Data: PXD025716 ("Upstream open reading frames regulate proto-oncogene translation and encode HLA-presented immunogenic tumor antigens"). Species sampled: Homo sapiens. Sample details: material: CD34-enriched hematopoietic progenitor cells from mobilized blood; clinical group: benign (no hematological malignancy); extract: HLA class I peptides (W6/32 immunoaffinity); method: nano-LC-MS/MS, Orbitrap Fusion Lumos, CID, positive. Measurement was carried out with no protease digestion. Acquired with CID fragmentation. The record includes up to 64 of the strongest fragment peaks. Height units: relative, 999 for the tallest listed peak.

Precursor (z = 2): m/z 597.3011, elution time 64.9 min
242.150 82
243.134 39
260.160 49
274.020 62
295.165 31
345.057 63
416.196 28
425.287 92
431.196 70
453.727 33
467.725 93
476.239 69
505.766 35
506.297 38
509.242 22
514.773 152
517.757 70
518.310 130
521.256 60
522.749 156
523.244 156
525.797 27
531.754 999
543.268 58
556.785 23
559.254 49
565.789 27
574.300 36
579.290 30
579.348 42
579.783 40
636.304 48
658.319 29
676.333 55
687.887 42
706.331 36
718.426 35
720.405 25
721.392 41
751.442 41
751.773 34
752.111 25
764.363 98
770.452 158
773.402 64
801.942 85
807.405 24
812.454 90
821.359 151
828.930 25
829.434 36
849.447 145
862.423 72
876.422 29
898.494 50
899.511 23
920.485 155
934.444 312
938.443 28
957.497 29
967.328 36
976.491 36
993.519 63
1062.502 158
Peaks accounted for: 242.150 y2-H2O, 243.134 y2-NH3, 260.160 y2, 467.725 b7++, 522.749 b8-H2O++, 523.244 b8-NH3++, 531.754 b8++, 543.268 b4, 706.331 b5, 821.359 b6, 934.444 b7, 976.491 y7-NH3, 993.519 y7, 1062.502 b8
Peptide: AEWRYDLQI
Reliability: 0.99
Mods: none
Formula: C55H80N14O16
Intensity explained: 46%
Backbone bonds with an ion: 6 of 8
Protein: Protein-tyrosine kinase 2-beta (PTK2B, Q14289)
Position in protein: 125-133
Measured neutral mass: 1192.588 Da
Order not shown by the fragments: A1-E2, W3-R4